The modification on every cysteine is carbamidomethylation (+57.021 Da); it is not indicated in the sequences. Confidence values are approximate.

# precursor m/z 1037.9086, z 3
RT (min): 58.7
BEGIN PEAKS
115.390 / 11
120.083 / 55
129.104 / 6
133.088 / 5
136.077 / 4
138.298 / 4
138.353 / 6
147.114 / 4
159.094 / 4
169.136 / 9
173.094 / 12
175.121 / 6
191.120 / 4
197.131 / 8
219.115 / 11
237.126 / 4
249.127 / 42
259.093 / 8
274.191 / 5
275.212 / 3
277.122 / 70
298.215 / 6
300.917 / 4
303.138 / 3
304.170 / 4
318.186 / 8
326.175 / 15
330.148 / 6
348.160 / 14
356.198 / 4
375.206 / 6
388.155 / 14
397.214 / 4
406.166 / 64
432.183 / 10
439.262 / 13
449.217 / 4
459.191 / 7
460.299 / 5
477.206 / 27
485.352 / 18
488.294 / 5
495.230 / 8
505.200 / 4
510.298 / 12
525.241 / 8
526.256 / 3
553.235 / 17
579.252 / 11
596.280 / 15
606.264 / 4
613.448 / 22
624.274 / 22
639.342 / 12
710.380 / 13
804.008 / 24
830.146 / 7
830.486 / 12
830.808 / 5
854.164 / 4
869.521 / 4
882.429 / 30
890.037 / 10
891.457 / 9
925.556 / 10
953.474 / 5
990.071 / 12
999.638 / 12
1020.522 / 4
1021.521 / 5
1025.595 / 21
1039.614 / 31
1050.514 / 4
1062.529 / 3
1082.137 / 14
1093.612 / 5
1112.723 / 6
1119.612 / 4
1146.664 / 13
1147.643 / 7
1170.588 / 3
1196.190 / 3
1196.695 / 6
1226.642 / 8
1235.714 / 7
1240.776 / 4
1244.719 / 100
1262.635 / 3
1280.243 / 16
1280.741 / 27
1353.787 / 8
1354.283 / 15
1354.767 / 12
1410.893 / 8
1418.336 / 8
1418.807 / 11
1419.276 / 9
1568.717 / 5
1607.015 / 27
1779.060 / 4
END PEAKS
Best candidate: FEEFAPVELAEAGDPVGLQIGTLDKPIKK - 99%
Mods: none
Formula: C143H227N33O44
Calculated mass: 3110.6540 Da
Error: +16.1 ppm
Backbone bonds with an ion: 20 of 28
Taxon: Carnobacterium divergens
Stretches of unproven order: F1-E2, G13-D14, P15-V16, G17-L18, G21-D24, P26-I27
Fragment annotation: F immonium at 120.083, y_1-18 at 129.104, y_1 at 147.114, int. PV-28 at 169.136, int. FA-28 at 191.120, int. PV at 197.131, int. FA at 219.115, a_2 at 249.127, int. EE at 259.093, y_2 at 275.212, b_2 at 277.122, int. PVE at 326.175, int. EFA-18 at 330.148, int. EFA at 348.160, b_3-18 at 388.155, int. APVE at 397.214, b_3 at 406.166, int. PVEL at 439.262, int. EEFA at 477.206, y_4 at 485.352, int. PVELA at 510.298, a_4 at 525.241, b_4 at 553.235, a_5 at 596.280, b_5-18 at 606.264, y_5 at 613.448, b_5 at 624.274, int. PVELAE at 639.342, y_15^2 at 804.008, y_17^2 at 890.037, y_18^2 at 925.556, y_19^2 at 990.071, y_9 at 999.638, y_20^2 at 1025.595, b_9 at 1062.529, y_21^2 at 1082.137, y_10 at 1112.723, y_22^2 at 1146.664, y_23^2 at 1196.190, y_23^2 isotope at 1196.695, y_24-18^2 at 1235.714, y_11 at 1240.776, y_24^2 at 1244.719, y_25^2 at 1280.243, y_25^2 isotope at 1280.741, y_26^2 at 1353.787, y_26^2 isotope at 1354.283, y_13 at 1410.893, y_15 at 1607.015, y_17 at 1779.060

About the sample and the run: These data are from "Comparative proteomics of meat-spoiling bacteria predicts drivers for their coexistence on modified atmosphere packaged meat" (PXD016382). Recorded for this sample: material: bacterial cells; medium: meat simulation medium; time: exponential growth phase. Protease used: trypsin. MS instrument: Q Exactive HF-X | fragmentation: HCD.